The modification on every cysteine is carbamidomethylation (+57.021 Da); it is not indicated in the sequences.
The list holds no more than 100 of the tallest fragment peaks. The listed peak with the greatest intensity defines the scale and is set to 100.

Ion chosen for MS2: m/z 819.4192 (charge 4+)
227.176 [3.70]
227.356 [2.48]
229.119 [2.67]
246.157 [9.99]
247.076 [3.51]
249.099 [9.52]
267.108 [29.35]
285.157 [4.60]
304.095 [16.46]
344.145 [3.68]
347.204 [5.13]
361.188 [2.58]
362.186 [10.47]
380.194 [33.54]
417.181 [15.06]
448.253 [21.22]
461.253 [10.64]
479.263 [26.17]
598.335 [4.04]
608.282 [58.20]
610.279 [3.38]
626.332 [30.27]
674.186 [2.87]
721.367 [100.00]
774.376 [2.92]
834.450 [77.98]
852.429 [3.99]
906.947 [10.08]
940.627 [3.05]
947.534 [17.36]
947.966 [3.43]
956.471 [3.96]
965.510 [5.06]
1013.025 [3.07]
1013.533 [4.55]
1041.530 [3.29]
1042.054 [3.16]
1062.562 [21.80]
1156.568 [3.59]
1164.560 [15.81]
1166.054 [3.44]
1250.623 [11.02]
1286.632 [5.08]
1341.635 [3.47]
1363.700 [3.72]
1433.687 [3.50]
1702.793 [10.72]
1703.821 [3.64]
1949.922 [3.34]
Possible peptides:
- EHIVFPEINFDKVDEVLGMDIIICTTAR (confident, 99%)
Formula: C146H232N36O45S2 | Explained intensity: 91% | Bond coverage: 19 of 27 | Organism: Paracoccus denitrificans
Peak annotations: [(227.176, "internal II"), (229.119, "internal EV"), (246.157, "y2"), (247.076, "internal MD"), (249.099, "b2-H2O"), (267.108, "b2"), (304.095, "internal GMD"), (344.145, "internal VDE"), (347.204, "y3"), (361.188, "y6++"), (362.186, "b3-H2O"), (380.194, "b3"), (417.181, "internal LGMD"), (448.253, "y4"), (461.253, "b4-H2O"), (479.263, "b4"), (598.335, "a5"), (608.282, "y5"), (626.332, "b5"), (721.367, "y6"), (834.450, "y7"), (852.429, "b7"), (906.947, "b15++"), (947.534, "y8"), (947.966, "b16-NH3++"), (956.471, "b16++"), (965.510, "b8"), (1013.025, "b17++"), (1013.533, "b17++ iso1"), (1041.530, "b18++"), (1062.562, "y9"), (1164.560, "b20++"), (1250.623, "y11"), (1341.635, "b11"), (1363.700, "y12")]

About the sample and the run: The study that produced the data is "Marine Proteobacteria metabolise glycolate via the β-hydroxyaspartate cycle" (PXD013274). The sample was taken from Paracoccus denitrificans PD1222. Experimental condition: strain: PD1222; material: cells; time: mid-exponential phase; extract: SDS lysate, tryptic peptides (SP3). Digest: trypsin. The mass spectrometer was Q Exactive.